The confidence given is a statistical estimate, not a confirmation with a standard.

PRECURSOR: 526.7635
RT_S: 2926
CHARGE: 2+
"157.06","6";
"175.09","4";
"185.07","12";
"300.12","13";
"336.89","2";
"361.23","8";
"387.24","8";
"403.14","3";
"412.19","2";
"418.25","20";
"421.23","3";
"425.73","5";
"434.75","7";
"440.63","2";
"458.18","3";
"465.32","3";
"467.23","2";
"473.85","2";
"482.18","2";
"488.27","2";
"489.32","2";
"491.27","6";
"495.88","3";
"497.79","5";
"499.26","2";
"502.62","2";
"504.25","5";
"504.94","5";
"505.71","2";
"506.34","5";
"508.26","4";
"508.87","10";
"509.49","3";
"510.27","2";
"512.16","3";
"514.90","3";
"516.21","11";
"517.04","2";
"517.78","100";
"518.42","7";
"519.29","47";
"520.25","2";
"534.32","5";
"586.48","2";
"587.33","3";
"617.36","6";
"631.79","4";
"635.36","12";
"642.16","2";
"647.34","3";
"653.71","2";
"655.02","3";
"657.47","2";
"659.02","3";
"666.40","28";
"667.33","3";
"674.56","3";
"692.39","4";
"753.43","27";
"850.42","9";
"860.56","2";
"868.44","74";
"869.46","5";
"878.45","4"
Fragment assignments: y1 at 175.09, b2 at 185.07, b3 at 300.12, y2 at 361.23, b4 at 387.24, y3 at 418.25, y7^2 at 434.75, y8^2 at 491.27, a5 at 506.34, b5-H2O at 516.21, b5-H2O+i at 517.04, precursor-H2O^2 at 517.78, y4 at 519.29, y4+i at 520.25, b5 at 534.32, b6-H2O at 617.36, b6 at 635.36, y5 at 666.40, y5+i at 667.33, b7 at 692.39, y6 at 753.43, y7-H2O or a8 at 850.42, y7 at 868.44, y7+i at 869.46, b8 at 878.45
Sequence: ALDSFTGWR - 0.99
Modifications: none
Error: +3.6 ppm
Intensity explained: 77%
Source protein: Thiol peroxidase (tpx, A0A1E7YY68)
Protein's organism: Acidithiobacillus caldus

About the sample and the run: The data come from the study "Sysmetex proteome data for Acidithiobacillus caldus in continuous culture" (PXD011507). The sample was sourced from Acidithiobacillus caldus. Conditions of this sample: strain: DSM 8584; genome: GCF_000175575.2; setting: axenic continuous culture, 38 °C; medium: Mackintosh basal salt medium with 5 mM potassium tetrathionate, pH 2.0. Digestion protease: trypsin. Instrument and fragmentation method: LTQ Orbitrap Elite, CID. The fragment scans are low resolution (about ±0.5 m/z).